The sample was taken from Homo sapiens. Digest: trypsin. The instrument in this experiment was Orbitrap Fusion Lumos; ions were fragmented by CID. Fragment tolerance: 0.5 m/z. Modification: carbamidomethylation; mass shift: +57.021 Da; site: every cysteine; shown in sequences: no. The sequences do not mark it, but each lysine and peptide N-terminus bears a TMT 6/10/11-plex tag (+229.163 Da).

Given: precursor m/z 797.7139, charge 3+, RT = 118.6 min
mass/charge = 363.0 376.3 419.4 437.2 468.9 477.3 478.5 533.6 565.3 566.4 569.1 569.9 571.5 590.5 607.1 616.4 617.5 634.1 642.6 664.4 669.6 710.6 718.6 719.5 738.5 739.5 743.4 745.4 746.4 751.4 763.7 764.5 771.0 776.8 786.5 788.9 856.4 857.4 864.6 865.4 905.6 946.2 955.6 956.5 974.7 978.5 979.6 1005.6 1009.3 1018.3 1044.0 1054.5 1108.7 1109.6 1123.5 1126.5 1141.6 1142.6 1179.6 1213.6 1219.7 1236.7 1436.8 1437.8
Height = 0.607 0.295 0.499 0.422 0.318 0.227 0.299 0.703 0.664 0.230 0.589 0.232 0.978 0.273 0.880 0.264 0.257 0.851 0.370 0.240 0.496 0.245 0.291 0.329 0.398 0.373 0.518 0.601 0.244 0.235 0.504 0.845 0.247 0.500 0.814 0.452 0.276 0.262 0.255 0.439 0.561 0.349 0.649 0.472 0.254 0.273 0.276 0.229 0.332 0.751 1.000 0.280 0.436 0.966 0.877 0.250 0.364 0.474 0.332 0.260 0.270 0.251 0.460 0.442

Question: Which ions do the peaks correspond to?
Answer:
- 437.2: y3+
- 565.3: y4+
- 664.4: y5+
- 751.4: y6+
- 376.3: y6++
- 865.4: y7+
- 1179.6: y10+
- 590.5: y10++
- 1436.8: y12+
- 745.4: b4+
- 955.6: b6+
- 478.5: b6++
- 1141.6: b7+
- 642.6: b9++
- 864.6: b13++
- 566.4: y4+ M+1
- 746.4: b4+ M+1
- 956.5: b6+ M+1
- 1437.8: y12+ M+1

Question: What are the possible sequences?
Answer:
- EEEQPLWAANENSVQMMR, 99%